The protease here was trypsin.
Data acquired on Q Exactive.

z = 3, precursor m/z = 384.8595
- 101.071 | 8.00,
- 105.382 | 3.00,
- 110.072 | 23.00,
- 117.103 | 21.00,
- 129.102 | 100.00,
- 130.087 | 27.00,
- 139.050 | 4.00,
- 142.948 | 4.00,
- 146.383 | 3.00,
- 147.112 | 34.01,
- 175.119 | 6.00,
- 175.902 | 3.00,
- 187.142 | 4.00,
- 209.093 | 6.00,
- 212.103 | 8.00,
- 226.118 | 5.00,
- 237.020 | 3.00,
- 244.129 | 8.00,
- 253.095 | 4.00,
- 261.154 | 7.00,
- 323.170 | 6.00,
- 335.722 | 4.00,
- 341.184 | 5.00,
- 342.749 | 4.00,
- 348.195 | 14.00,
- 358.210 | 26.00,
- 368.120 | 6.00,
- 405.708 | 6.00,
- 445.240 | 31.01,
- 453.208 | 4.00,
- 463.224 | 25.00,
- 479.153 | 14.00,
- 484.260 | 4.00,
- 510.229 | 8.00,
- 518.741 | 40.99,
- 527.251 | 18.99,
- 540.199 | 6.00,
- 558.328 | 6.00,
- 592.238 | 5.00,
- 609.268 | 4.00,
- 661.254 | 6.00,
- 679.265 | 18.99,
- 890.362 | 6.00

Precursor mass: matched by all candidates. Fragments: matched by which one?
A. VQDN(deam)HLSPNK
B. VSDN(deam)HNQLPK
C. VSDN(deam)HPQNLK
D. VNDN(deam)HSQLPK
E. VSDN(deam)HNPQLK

Option A, VQDN(deam)HLSPNK. b and y ions matched to peaks: 9 for A, 2 for B, 2 for C, 2 for D and 2 for E.

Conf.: 98%
Explained peaks: 101.071 is immonium Q, 110.072 is immonium H, 129.102 is y1-H2O, 130.087 is y1-NH3, 147.112 is y1, 212.103 is internal PN, 244.129 is y2-NH3, 253.095 is internal N(deam)H, 261.154 is y2, 341.184 is y3-NH3, 348.195 is y6++, 358.210 is y3, 368.120 is internal DN(deam)H, 405.708 is y7++, 445.240 is y4, 453.208 is internal N(deam)HLS, 463.224 is y8++, 518.741 is y9-NH3++, 527.251 is y9++, 558.328 is y5